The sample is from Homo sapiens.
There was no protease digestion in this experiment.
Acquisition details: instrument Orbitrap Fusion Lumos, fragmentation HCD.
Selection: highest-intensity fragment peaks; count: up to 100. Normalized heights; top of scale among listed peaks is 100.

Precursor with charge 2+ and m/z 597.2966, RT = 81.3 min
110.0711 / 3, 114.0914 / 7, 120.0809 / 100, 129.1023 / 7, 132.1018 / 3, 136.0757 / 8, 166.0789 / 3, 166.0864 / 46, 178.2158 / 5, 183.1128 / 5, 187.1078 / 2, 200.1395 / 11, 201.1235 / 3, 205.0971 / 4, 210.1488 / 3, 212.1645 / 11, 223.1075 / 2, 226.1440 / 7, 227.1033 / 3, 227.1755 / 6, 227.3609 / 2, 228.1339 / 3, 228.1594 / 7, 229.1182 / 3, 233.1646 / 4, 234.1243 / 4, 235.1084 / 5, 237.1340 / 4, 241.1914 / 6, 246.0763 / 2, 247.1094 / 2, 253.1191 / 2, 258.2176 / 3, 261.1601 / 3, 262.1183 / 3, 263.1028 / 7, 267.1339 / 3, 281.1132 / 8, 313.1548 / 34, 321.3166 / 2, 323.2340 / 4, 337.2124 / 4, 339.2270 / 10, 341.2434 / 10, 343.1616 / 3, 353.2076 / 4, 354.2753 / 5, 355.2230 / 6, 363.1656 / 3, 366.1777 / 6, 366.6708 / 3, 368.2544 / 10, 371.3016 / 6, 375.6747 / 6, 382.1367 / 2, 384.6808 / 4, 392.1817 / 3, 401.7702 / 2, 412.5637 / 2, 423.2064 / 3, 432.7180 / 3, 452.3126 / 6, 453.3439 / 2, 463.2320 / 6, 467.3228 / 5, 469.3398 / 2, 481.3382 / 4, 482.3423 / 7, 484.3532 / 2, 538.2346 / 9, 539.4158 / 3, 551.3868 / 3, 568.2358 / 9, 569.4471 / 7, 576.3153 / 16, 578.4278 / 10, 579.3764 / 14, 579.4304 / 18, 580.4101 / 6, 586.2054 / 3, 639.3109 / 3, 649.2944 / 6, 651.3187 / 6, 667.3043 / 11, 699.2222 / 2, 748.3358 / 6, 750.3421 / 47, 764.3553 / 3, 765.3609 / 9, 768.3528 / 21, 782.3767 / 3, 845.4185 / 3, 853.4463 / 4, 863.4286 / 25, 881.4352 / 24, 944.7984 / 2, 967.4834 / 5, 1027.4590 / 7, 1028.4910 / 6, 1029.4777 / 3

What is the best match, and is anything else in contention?
VHEDSVTIFF (confident)

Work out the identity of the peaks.
120.0809 -> imm F | 750.3421 -> b7-H2O | 166.0864 -> y1 | 313.1548 -> y2 | 863.4286 -> b8-H2O | 881.4352 -> b8 | 768.3528 -> b7 | 667.3043 -> b6 | 568.2358 -> b5 | 649.2944 -> b6-H2O | 375.6747 -> b7-H2O(2+) | 366.1777 -> b3 | 183.1128 -> internal VT-H2O | 853.4463 -> a8 | 233.1646 -> internal IF-CO | 384.6808 -> b7(2+) | 237.1340 -> b2 | 261.1601 -> internal IF | 639.3109 -> a6 | 201.1235 -> internal VT | 110.0711 -> imm H | 382.1367 -> internal HED | 187.1078 -> internal SV

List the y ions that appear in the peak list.
y1 and y2.